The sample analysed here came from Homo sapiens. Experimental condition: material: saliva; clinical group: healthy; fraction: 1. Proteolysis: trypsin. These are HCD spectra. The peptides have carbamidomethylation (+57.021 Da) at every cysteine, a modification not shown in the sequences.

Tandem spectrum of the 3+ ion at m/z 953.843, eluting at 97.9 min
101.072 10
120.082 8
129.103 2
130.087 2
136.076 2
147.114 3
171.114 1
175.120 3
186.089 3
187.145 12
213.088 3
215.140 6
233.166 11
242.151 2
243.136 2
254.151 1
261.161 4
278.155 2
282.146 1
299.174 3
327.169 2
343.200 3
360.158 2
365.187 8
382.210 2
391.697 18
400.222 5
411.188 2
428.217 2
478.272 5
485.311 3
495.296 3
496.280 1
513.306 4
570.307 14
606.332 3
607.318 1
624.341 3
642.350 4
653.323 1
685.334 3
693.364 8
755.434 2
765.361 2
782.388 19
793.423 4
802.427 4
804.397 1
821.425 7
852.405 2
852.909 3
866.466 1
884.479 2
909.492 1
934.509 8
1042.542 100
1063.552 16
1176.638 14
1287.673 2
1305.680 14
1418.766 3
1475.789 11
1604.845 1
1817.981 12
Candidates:
1. (carb)-TEITELRRTLQGLEIELQSQLSMK, high, 90%
Backbone bonds with an ion: 15 of 23 | Measured neutral mass: 2858.507 Da | Order not fixed by the main ion series: T1-R8, T9-L10
Marked peaks: 101.07 is immonium Q | 129.10 is y1-H2O | 130.09 is y1-NH3 | 147.11 is y1 | 278.16 is y2 | 299.17 is int. LQG | 343.20 is int. TLQ | 365.19 is y3 | 400.22 is int. TLQG | 428.22 is int. QGLE | 478.27 is y4 | 606.33 is y5 | 693.36 is y6 | 793.42 is y14-H2O^2 | 802.43 is y14^2 | 804.40 is y7-NH3 | 821.43 is y7 | 909.49 is y16^2 | 934.51 is y8 | 1063.55 is y9 | 1176.64 is y10 | 1287.67 is y11-H2O | 1305.68 is y11 | 1418.77 is y12 | 1475.79 is y13 | 1817.98 is y16